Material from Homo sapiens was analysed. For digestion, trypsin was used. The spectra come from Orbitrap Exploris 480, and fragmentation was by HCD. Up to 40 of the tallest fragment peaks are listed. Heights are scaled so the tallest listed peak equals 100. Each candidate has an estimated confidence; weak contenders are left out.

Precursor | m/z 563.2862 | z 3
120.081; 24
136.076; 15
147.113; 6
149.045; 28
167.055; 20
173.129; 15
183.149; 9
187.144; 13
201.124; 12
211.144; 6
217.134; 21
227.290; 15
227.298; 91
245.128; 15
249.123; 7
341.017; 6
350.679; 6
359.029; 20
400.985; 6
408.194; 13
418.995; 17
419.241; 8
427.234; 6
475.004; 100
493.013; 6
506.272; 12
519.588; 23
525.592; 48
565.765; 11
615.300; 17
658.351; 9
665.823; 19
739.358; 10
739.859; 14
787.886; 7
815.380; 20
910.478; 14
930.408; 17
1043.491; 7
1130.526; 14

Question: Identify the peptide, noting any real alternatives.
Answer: IPFTVSLDN[Deamidated]GHSFPR (confident, 99%)

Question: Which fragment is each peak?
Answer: 525.592: y14(3+); 120.081: immonium F; 815.380: y7; 665.823: y12(2+); 930.408: y8; 615.300: y11(2+); 245.128: y4-NH3(2+); 739.859: y13(2+) iso1; 1130.526: y10; 408.194: y7(2+); 506.272: y4; 565.765: y10(2+); 739.358: y13(2+); 183.149: a2; 419.241: y3; 787.886: y14(2+); 1043.491: y9; 211.144: b2; 350.679: y6(2+)